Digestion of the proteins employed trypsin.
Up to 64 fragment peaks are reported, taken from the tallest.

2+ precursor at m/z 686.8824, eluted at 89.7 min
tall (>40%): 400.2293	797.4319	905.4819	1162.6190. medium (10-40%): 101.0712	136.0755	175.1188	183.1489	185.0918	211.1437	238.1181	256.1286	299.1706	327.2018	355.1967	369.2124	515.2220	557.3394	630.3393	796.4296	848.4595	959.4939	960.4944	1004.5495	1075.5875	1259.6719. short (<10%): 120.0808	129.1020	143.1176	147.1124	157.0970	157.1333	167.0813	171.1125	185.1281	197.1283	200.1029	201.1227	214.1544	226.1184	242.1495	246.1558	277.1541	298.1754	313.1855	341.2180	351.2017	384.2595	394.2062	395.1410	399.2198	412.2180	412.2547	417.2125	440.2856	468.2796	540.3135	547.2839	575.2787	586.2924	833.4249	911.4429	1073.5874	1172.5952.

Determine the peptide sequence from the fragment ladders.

The precursor at m/z 686.8824, charge 2+, has a neutral mass of 1371.750 Da.

Here is the y series, read from the C-terminus and starting from water plus a proton (19.018):
y1 175.1188: +156.1010 = R
y2 246.1558: +71.0370 = A
y? 557.3394: +311.1836 = a stretch that the mass alone does not identify
y? 848.4595: +291.1201 = a mass that would fit Q + Y
y? 905.4819: +57.0224 = G
y? 1004.5495: +99.0676 = V
y? 1075.5875: +71.0380 = A
y? 1162.6190: +87.0315 = S
y? 1259.6719: +97.0529 = P
The last y ion falls 113.09 short of MH+, which corresponds to L/I

Series: b; read from: N-terminus; start: a proton (1.007):
b2 211.1437: +210.1364 = a mass that would fit L/I + P
b3 298.1754: +87.0317 = S
b4 369.2124: +71.0370 = A
b5 468.2796: +99.0672 = V

Combined: LPSAVG[291.1201 Da][311.1836 Da]AR. These steps give only the mass of each gap. Mass does not tell L from I, so L stands for either.

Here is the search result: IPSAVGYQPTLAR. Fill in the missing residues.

291.1201 Da is YQ, whose residues add up to 291.122.
311.1836 Da is PTL, whose residues add up to 311.185.
Calculated mass 1371.751 Da; observed 1371.750 Da.

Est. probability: 0.99
Ions assigned: 101.0712 (imm(Q)); 129.1020 (int. VG-CO); 136.0755 (imm(Y)); 143.1176 (int. AV-CO); 157.0970 (int. VG); 157.1333 (int. LA-CO); 167.0813 (int. PS-H2O); 171.1125 (int. AV); 175.1188 (y1); 183.1489 (a2); 185.0918 (int. PS); 185.1281 (int. LA); 211.1437 (b2); 226.1184 (int. QP); 238.1181 (int. PSA-H2O); 246.1558 (y2); 256.1286 (int. PSA); 298.1754 (b3); 341.2180 (a4); 351.2017 (b4-H2O); 355.1967 (int. PSAV); 369.2124 (b4); 412.2180 (int. PSAVG); 440.2856 (a5); 468.2796 (b5); 540.3135 (y5-NH3); 557.3394 (y5); 575.2787 (int. PSAVGY); 630.3393 (y12²⁺); 848.4595 (y7); 905.4819 (y8); 1004.5495 (y9); 1075.5875 (y10); 1162.6190 (y11); 1259.6719 (y12)